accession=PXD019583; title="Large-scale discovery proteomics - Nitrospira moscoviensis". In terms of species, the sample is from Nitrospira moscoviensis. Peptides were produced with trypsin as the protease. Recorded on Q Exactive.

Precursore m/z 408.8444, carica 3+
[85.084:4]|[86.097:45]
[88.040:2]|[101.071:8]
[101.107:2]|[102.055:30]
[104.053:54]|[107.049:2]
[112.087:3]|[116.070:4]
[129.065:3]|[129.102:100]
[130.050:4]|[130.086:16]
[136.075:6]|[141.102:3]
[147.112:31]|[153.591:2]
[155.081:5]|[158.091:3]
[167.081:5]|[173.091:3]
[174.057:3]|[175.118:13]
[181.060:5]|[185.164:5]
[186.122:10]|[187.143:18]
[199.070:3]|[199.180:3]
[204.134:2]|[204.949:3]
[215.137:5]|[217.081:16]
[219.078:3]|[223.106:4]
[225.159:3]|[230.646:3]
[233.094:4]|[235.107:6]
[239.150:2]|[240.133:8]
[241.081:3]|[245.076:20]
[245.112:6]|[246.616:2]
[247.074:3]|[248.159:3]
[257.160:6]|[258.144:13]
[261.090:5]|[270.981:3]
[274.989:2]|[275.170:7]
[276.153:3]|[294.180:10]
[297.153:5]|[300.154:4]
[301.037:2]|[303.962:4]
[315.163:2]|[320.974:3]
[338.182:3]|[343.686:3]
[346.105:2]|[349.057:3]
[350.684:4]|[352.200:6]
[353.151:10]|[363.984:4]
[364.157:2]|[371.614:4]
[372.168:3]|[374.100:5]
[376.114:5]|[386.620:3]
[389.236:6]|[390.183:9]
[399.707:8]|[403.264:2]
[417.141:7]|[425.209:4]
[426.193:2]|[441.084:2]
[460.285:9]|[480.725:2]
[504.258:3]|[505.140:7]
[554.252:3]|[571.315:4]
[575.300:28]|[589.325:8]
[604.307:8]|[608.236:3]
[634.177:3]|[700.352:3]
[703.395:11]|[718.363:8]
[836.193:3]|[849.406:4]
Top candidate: MDEMEEGKQK
Confidence: 99%
Modified residues: none
Cleavages seen: 8 of 9
Protein match: Uncharacterized protein (NITMOv2_1318, A0A0K2G9U9)
Species: Nitrospira moscoviensis
Residues the ladder does not order: M1-D2
Assigned peaks: 147.11 is y1; 275.17 is y2; 403.26 is y3; 460.29 is y4; 230.65 is y4²⁺; 589.33 is y5; 718.36 is y6; 849.41 is y7; 425.21 is y7²⁺; 247.07 is b2; 376.11 is b3; 129.10 is y1-H2O; 130.09 is y1-NH3; 257.16 is y2-H2O; 258.14 is y2-NH3; 571.32 is y5-H2O; 700.35 is y6-H2O; 350.68 is y6-H2O²⁺; 480.73 is y8-H2O²⁺; 219.08 is a2; 297.15 is internal EGK-H2O; 315.16 is internal EGK; 88.04 is immonium D; 101.07 is immonium Q; 101.11 is immonium K; 102.06 is immonium E; 104.05 is immonium M